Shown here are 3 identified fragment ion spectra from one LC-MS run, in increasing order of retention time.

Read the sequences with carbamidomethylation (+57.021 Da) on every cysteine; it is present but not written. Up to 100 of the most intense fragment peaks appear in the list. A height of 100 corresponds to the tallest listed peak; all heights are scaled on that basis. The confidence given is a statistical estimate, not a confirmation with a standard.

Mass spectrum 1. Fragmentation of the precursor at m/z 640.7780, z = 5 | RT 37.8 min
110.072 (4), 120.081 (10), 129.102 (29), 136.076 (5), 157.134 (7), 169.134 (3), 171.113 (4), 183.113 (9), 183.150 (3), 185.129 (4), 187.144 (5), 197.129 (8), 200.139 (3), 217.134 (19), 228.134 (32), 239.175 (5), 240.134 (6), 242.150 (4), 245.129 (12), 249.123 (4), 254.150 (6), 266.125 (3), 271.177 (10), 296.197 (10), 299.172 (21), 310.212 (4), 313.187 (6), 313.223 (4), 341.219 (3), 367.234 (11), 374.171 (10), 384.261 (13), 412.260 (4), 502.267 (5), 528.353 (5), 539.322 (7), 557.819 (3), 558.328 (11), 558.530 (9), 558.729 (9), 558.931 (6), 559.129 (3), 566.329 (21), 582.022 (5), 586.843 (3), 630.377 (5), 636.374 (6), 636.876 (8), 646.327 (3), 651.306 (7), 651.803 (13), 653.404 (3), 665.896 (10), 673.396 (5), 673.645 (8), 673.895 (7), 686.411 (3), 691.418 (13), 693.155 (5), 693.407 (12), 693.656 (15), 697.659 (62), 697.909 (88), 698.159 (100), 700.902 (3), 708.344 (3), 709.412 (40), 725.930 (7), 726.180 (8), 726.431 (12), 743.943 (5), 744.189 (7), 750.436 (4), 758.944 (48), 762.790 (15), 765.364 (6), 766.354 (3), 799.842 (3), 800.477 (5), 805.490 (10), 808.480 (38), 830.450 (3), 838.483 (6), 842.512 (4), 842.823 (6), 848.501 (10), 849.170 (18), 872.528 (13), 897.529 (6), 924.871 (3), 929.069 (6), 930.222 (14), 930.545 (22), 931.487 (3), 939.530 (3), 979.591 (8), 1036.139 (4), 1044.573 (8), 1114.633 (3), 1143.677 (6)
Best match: AGVALPFEKSQLTLKVVSAKPKVHNRQPR picked at isotope +1 (prob. 90%)
Calculated mass: 3197.8513 Da
Interpreted peaks: 110.072 -> immonium H, 120.081 -> immonium F, 200.139 -> a3, 228.134 -> b3, 271.177 -> a4, 299.172 -> b4, 341.219 -> int(GVAL), 374.171 -> int(PFE), 384.261 -> a5, 412.260 -> b5, 502.267 -> int(PFEK), 539.322 -> y14+++, 557.819 -> y9-NH3++, 566.329 -> y9++, 582.022 -> y15+++, 630.377 -> y10++, 653.404 -> y17+++, 665.896 -> y11++, 700.902 -> y12-NH3++, 709.412 -> y12++, 750.436 -> y13-NH3++, 758.944 -> y13++, 762.790 -> y20+++, 805.490 -> y21+++, 808.480 -> y14++, 848.501 -> y22+++, 872.528 -> y15++, 897.529 -> y23+++, 929.069 -> y16++, 979.591 -> y17++, 1036.139 -> y18++, 1114.633 -> y9-NH3, 1143.677 -> y20++

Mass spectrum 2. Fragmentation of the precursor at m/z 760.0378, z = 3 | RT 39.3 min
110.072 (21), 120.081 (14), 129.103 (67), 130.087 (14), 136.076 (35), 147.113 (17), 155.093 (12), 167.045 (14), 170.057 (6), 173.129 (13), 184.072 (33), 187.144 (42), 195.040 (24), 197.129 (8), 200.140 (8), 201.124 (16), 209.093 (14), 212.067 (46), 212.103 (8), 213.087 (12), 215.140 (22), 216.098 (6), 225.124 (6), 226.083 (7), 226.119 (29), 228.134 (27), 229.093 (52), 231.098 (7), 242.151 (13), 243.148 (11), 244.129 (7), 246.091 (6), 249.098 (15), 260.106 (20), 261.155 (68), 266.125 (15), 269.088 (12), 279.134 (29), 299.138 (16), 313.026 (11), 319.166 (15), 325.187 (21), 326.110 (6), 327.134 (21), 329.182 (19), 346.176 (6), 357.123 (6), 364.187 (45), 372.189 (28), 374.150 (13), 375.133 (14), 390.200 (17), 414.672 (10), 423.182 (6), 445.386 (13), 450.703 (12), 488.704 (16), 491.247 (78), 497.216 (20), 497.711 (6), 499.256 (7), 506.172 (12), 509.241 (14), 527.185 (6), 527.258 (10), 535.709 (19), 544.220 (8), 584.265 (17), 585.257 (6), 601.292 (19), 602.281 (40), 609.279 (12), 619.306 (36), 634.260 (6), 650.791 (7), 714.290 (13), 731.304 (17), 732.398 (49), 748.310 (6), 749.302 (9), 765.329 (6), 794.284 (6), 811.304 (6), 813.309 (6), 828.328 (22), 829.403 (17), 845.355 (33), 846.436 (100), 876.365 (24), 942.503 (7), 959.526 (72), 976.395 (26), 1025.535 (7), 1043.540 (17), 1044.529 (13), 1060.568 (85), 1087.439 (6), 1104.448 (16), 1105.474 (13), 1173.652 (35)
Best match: NNGGKMENMQLTLNLQTENK picked at isotope +1 (prob. 90%)
Calculated mass: 2276.0889 Da
Interpreted peaks: 129.103 -> y1-H2O, 130.087 -> y1-NH3, 147.113 -> y1, 187.144 -> int(LT-CO), 197.129 -> int(LT-H2O), 200.140 -> int(LN-CO), 212.067 -> b2-NH3, 213.087 -> int(TE-H2O), 215.140 -> int(LT), 228.134 -> int(LN), 229.093 -> b2, 231.098 -> int(TE), 242.151 -> int(QL), 243.148 -> y2-H2O, 244.129 -> y2-NH3, 246.091 -> int(NM), 260.106 -> int(MQ), 261.155 -> y2, 269.088 -> b3-NH3, 326.110 -> b4-NH3, 329.182 -> int(TLN), 357.123 -> int(MEN-H2O), 372.189 -> y3-H2O, 374.150 -> int(NMQ), 375.133 -> int(MEN), 390.200 -> y3, 414.672 -> b8-NH3++, 423.182 -> b8++, 488.704 -> b9++, 491.247 -> y4, 506.172 -> int(MENM), 544.220 -> b10-NH3++, 584.265 -> b6-H2O, 585.257 -> b6-NH3, 601.292 -> y5-H2O, 602.281 -> b6, 609.279 -> b11++, 619.306 -> y5, 650.791 -> b12-H2O++, 714.290 -> b7-NH3, 731.304 -> b7, 732.398 -> y6, 828.328 -> b8-NH3, 829.403 -> y7-NH3, 845.355 -> b8, 846.436 -> y7, 942.503 -> y8-NH3, 959.526 -> y8, 976.395 -> b9, 1043.540 -> y9-NH3, 1060.568 -> y9, 1087.439 -> b10-NH3, 1104.448 -> b10, 1173.652 -> y10

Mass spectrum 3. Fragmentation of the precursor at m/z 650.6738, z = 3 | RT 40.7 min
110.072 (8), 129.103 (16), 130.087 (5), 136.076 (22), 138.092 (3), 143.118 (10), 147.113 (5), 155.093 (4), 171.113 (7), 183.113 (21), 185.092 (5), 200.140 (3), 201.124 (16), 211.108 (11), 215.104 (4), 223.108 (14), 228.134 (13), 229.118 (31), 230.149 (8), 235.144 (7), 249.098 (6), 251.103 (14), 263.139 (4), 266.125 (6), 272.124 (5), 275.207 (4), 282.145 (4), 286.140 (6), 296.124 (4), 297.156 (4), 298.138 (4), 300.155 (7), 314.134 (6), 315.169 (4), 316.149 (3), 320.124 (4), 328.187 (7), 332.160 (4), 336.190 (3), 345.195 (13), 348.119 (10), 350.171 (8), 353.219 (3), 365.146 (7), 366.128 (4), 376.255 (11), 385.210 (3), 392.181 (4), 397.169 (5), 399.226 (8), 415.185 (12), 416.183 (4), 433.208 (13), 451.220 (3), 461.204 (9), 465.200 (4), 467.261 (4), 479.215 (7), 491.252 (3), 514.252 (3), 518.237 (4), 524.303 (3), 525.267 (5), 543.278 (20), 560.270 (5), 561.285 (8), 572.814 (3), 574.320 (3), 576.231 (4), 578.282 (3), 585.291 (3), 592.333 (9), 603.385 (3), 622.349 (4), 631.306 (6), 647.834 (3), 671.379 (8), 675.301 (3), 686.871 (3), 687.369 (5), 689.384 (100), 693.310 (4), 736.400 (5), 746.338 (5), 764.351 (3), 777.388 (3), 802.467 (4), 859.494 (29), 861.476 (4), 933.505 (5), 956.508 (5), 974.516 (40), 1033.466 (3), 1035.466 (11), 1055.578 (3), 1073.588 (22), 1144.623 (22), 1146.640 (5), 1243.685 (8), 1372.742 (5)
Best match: IN[+0.9840]SYVEVAVDGLPSETKK (prob. 99%)
Calculated mass: 1948.9993 Da
Precursor error: +0.1 ppm
Interpreted peaks: 129.103 -> y1-H2O, 130.087 -> y1-NH3, 136.076 -> immonium Y, 143.118 -> int(VA-CO), 147.113 -> y1, 171.113 -> int(VA), 185.092 -> int(PS), 201.124 -> a2, 211.108 -> b2-H2O, 215.104 -> int(VD), 223.108 -> int(SY-CO), 229.118 -> b2, 230.149 -> int(TK), 235.144 -> int(YV-CO), 251.103 -> int(SY), 263.139 -> int(YV), 272.124 -> int(VDG), 275.207 -> y2, 282.145 -> int(EVA-H2O), 286.140 -> int(AVD), 296.124 -> int(PSE-H2O), 298.138 -> b3-H2O, 300.155 -> int(EVA), 314.134 -> int(PSE), 316.149 -> b3, 328.187 -> int(VEV), 332.160 -> int(SYV-H2O), 336.190 -> y6-H2O++, 345.195 -> y6++, 348.119 -> int(N[+0.9840]SY-H2O), 350.171 -> int(SYV), 366.128 -> int(N[+0.9840]SY), 376.255 -> y3, 385.210 -> int(VAVD), 392.181 -> int(YVE), 399.226 -> int(VEVA), 415.185 -> int(PSET), 451.220 -> a4, 461.204 -> b4-H2O, 465.200 -> int(N[+0.9840]SYV), 479.215 -> b4, 491.252 -> int(YVEV), 543.278 -> int(PSETK), 560.270 -> b5-H2O, 572.814 -> y11++, 574.320 -> y5-H2O, 578.282 -> b5, 592.333 -> y5, 622.349 -> y12++, 671.379 -> y6-H2O, 686.871 -> y13++, 687.369 -> y13++ isotope, 689.384 -> y6, 736.400 -> y14++, 802.467 -> y7, 859.494 -> y8, 956.508 -> y9-H2O, 974.516 -> y9, 1055.578 -> y10-H2O, 1073.588 -> y10, 1144.623 -> y11, 1243.685 -> y12, 1372.742 -> y13

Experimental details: Organism: Homo sapiens. The digesting enzyme was trypsin. The fragmentation method was HCD.